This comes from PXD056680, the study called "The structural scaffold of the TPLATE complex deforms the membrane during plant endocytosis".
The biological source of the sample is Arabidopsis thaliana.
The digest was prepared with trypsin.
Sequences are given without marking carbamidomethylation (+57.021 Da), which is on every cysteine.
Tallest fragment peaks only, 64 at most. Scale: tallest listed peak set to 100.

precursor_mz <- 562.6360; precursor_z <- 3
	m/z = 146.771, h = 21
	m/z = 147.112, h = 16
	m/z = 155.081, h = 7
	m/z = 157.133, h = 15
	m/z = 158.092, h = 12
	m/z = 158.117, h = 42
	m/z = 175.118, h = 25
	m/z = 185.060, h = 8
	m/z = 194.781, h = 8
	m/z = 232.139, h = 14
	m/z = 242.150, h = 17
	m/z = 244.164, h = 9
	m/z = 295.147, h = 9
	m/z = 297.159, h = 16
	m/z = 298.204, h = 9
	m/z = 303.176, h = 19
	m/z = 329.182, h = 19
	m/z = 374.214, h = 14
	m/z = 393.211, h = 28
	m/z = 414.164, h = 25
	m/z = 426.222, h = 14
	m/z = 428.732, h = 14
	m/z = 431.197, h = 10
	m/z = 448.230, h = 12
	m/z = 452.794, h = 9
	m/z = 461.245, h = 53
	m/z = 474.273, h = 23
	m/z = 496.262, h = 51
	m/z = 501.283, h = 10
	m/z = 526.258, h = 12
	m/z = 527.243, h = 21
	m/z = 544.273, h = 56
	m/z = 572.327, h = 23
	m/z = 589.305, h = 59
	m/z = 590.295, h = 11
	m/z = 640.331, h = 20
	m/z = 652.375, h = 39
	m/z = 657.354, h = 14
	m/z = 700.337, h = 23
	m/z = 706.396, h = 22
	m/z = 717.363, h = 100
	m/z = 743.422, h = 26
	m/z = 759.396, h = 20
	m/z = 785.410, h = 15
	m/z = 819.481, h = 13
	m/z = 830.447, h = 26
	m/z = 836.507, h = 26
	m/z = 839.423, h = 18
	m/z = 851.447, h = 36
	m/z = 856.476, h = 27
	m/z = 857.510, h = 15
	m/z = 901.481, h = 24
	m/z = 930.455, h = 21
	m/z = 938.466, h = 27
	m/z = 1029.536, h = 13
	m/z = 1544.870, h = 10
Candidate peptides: unassigned